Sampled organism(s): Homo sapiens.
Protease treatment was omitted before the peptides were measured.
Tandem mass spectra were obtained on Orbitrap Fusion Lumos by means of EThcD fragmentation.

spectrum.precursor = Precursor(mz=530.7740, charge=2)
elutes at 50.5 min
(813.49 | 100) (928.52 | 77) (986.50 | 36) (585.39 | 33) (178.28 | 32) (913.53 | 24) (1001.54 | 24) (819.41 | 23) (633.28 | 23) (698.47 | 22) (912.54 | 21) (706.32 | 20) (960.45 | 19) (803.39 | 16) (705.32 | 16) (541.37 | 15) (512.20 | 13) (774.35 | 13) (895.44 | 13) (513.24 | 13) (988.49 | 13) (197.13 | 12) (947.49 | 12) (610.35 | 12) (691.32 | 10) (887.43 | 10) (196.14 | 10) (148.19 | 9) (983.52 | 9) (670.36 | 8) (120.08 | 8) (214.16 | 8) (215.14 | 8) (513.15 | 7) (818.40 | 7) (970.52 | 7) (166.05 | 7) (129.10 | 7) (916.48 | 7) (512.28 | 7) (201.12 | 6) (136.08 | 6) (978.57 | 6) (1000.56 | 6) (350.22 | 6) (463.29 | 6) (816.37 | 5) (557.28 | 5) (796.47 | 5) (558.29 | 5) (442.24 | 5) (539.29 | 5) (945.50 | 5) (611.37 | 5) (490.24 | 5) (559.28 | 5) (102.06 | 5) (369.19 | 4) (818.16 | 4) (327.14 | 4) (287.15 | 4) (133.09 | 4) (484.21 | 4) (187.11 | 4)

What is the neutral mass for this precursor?
(m/z − 1.00728) × 2 = 1059.533 Da.

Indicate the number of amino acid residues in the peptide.
A total of 9 residues.

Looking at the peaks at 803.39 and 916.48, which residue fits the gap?
The residue matching the gap of 113.09 is leucine or isoleucine (L/I), residue mass 113.08.

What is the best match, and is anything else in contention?
QIIGRIDDM
Assignment confidence: 99%

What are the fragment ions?
a2: 214.16
int. GRID: 442.24
c5: 585.39
z5: 633.28
c6: 698.47
y6: 706.32
b7: 796.47
z7: 803.39
c7: 813.49
y7: 819.41
z8: 916.48
c8: 928.52

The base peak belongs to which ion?
m/z 813.49 represents c7, namely the first 7 residues (QIIGRID), charge 1+.

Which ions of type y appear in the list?
y6 and y7.